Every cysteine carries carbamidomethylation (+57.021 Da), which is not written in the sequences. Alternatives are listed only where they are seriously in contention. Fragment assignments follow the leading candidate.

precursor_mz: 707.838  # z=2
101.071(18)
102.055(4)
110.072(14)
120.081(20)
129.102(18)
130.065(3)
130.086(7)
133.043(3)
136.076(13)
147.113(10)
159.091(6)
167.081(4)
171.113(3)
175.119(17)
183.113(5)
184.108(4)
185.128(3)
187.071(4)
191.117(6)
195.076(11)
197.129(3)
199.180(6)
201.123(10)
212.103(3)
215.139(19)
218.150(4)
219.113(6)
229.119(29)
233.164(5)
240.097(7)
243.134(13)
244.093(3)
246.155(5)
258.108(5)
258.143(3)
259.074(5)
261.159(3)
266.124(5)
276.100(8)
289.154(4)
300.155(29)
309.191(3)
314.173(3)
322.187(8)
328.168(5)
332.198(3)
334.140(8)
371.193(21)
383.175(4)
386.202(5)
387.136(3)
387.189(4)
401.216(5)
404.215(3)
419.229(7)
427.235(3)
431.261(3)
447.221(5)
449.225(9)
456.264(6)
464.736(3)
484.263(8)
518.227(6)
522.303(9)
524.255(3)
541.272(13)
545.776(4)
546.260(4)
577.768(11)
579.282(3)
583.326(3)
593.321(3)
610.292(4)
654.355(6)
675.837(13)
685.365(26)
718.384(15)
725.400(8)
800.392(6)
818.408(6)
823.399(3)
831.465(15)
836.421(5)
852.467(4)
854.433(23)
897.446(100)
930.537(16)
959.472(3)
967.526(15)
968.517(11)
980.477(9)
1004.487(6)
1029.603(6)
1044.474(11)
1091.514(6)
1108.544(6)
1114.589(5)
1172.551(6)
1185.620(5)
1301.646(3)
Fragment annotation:
y1 175.119
y2 322.187
y4 522.303
y5 685.365
y6 800.392
y7 897.446
y7 2+ 449.225
y8 1044.474
b2 243.134
b3 371.193
b4 518.227
y8-CH4SO 980.477
y9-CH4SO 1108.544
y9-H2O 2+ 577.768
a2 215.139
precursor-CH4SO 2+ 675.837
imm(Q) 101.071
imm(E) 102.055
imm(F) 120.081
imm(Y) 136.076
Proposed sequence: LEQM(ox)PDYSIFR [99%]
Modifications: oxidation on M4; Molecular formula: C63H95N15O20S; Species: Mus musculus; Neutral mass: 1413.661 Da
Apparently also in the isolation window: LDAFIEALHQEK, charge 2, m/z 707.37; its peaks: y1 147.113, b2 229.119, b3 300.155, y3 404.215, b4 447.221, y4 541.272, y5 654.355, y7 854.433, y8 967.526, y9 1114.589, y10 1185.620

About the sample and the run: Sample origin: Mus musculus. Conditions of this sample: genotype: wild type; material: spleen; extract: integral membrane fraction (carbonate-extracted); time: adult. The digest was prepared with trypsin.